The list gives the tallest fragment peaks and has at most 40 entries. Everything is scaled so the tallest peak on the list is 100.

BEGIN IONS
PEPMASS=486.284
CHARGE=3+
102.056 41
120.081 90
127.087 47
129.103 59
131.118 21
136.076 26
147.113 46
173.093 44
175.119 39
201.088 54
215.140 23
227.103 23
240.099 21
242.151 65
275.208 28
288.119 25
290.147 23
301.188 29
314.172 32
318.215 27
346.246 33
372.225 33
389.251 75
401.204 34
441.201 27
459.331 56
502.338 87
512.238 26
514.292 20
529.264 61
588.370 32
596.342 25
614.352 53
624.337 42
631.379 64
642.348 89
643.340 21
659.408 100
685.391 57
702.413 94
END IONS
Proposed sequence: IQLTDAIAELAK[Carbamyl]K (85%)
Share of listed intensity explained: 60%
Backbone bonds with an ion: 8 of 12
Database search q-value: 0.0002
Measured neutral mass: 1455.830 Da
Labelled peaks:
| m/z | ion |
|---|---|
| 102.06 | Imm-E |
| 129.10 | y1-H2O |
| 147.11 | y1 |
| 173.09 | int(AE-CO) |
| 201.09 | int(AE) |
| 215.14 | int(LT) |
| 242.15 | b2 |
| 288.12 | int(TDA) |
| 301.19 | y2-NH3 |
| 314.17 | int(IAE) |
| 318.22 | y2 |
| 372.23 | y3-NH3 |
| 389.25 | y3 |
| 401.20 | int(LTDA) |
| 502.34 | y4 |
| 614.35 | y5-NH3 |
| 624.34 | b6-H2O |
| 631.38 | y5 |
| 642.35 | b6 |
| 685.39 | y6-NH3 |
| 702.41 | y6 |

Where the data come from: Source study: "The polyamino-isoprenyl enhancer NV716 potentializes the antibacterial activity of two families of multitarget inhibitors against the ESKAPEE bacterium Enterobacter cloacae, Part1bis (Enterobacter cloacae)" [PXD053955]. Taxon: Enterobacter cloacae. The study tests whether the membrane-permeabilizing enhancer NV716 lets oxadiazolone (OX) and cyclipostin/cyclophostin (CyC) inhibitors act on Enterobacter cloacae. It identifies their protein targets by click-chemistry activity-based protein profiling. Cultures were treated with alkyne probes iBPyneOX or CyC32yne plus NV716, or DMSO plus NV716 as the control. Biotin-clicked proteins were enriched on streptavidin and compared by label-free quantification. Recorded for this sample: strain: ATCC 23355; material: cell lysate; extract: streptavidin enrichment of click-labelled proteins. Digestion enzyme: trypsin. Instrument of acquisition: Q Exactive Plus. Processing: isotope clusters collapsed and converted to charge 1; other peaks left as measured.